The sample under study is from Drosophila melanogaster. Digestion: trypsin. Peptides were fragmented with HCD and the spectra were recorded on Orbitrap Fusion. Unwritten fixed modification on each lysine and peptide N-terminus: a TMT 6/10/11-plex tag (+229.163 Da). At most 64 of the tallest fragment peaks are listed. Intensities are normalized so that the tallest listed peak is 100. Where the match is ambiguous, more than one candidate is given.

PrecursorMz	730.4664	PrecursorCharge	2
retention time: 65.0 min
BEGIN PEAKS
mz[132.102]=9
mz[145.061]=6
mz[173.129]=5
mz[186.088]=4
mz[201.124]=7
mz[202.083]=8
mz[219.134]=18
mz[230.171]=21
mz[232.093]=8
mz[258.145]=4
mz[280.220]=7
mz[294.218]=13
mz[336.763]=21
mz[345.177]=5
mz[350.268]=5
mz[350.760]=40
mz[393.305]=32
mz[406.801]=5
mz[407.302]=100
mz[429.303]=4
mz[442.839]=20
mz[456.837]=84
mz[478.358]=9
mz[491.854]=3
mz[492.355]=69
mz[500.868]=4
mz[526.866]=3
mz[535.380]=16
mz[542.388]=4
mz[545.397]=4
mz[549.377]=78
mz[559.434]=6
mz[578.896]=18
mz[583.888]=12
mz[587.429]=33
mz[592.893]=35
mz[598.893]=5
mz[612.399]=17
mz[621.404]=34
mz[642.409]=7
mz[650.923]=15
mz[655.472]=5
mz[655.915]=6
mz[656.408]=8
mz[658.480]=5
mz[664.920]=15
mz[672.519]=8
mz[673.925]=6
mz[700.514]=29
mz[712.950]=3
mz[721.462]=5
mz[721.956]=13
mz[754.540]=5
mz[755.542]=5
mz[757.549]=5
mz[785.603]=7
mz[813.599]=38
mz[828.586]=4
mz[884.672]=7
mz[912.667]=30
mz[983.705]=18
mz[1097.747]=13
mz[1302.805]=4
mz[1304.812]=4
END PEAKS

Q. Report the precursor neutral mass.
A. M = (m/z − 1.00728) × 2 = 1458.918 Da.

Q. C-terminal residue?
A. The residue is leucine or isoleucine (L/I).

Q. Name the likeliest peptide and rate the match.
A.
#1 KIIVANSGSL (secure)

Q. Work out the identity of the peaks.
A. {"y1": 132.102, "SG internal": 145.061, "AN internal": 186.088, "y2-H2O": 201.124, "NS internal": 202.083, "y2": 219.134, "intact tag": 230.171, "SGS internal": 232.093, "y3-H2O": 258.145, "y4-H2O": 345.177, "b5^2+": 492.355, "b6^2+": 549.377, "a1": 559.434, "b7-H2O^2+": 583.888, "b1": 587.429, "b7^2+": 592.893, "b8-H2O^2+": 612.399, "b8^2+": 621.404, "b9-H2O^2+": 655.915, "b9-NH3^2+": 656.408, "b9^2+": 664.920, "a2": 672.519, "b2": 700.514, "p-H2O^2+": 721.462, "p-NH3^2+": 721.956, "a3": 785.603, "b3": 813.599, "a4": 884.672, "b4": 912.667, "b5": 983.705, "b6": 1097.747}

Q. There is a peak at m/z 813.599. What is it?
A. At m/z 813.599: b3, corresponding to the first 3 residues (KII), charge 1+.

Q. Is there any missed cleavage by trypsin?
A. Yes, 1; the enzyme did not cut after K1.

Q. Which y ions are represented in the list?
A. y1 and y2.